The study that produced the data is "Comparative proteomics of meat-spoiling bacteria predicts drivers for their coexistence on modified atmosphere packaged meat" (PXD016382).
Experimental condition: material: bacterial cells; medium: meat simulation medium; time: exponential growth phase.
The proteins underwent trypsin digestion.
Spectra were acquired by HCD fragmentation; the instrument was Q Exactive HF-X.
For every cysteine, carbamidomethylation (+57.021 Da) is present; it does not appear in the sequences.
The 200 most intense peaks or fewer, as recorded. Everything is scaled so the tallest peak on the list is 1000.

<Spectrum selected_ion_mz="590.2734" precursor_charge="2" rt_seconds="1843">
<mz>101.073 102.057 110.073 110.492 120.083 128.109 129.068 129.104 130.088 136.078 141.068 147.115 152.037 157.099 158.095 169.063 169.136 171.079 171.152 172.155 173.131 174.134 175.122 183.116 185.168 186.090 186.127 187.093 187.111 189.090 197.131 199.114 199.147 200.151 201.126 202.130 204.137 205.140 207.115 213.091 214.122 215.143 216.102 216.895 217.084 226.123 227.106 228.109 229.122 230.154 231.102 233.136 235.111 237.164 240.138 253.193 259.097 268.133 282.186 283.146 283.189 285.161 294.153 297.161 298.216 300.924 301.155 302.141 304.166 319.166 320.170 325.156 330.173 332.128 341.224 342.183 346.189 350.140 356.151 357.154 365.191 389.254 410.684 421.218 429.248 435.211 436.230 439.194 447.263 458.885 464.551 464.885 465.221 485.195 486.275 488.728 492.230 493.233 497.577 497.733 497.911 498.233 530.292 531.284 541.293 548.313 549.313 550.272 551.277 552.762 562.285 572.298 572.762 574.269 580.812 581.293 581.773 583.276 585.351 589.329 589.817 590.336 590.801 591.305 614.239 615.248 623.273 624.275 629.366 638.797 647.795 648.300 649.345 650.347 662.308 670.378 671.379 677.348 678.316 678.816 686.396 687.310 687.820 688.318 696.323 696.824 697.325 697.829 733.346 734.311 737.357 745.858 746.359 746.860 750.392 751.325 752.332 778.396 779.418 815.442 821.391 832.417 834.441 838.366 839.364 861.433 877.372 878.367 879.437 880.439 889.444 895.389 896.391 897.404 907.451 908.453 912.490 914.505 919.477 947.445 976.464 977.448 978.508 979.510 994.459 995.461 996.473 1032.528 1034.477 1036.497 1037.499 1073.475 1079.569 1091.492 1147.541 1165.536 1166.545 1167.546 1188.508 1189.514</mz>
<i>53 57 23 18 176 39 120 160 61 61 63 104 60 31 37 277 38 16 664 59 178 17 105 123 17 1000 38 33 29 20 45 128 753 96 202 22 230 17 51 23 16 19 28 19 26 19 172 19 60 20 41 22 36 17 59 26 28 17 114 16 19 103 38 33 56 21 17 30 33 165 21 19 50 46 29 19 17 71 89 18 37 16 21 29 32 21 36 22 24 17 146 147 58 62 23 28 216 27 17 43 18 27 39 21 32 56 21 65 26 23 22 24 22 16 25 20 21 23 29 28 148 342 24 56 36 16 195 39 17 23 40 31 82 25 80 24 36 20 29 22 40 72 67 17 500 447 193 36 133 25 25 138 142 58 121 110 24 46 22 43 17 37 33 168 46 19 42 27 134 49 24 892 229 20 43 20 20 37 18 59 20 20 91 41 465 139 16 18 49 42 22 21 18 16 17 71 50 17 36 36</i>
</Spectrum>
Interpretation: GQVGSQMGMER
ID confidence: firm, 99%
Calculated monoisotopic mass: 1178.5172 Da; Mass error: +12.7 ppm; Bond coverage: 8 of 10; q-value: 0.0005; Neutral mass: 1178.532 Da
Fragment ions:
- 101.073: imm. Q
- 102.057: imm. E
- 158.095: a2
- 169.063: b2-17
- 175.122: y1
- 186.090: b2
- 187.093: b2+i
- 268.133: b3-17
- 285.161: b3
- 304.166: y2
- 325.156: b4-17
- 342.183: b4
- 410.684: y7-18^2
- 435.211: y3
- 439.194: y8-18^2
- 488.728: y9-18^2
- 492.230: y4
- 493.233: y4+i
- 497.733: y9^2
- 498.233: y9^2+i
- 552.762: y10-18^2
- 623.273: y5
- 624.275: y5+i
- 734.311: y6-17
- 838.366: y7
- 839.364: y7+i
- 877.372: y8-18
- 895.389: y8
- 896.391: y8+i
- 994.459: y9
- 995.461: y9+i
- 996.473: y9+2i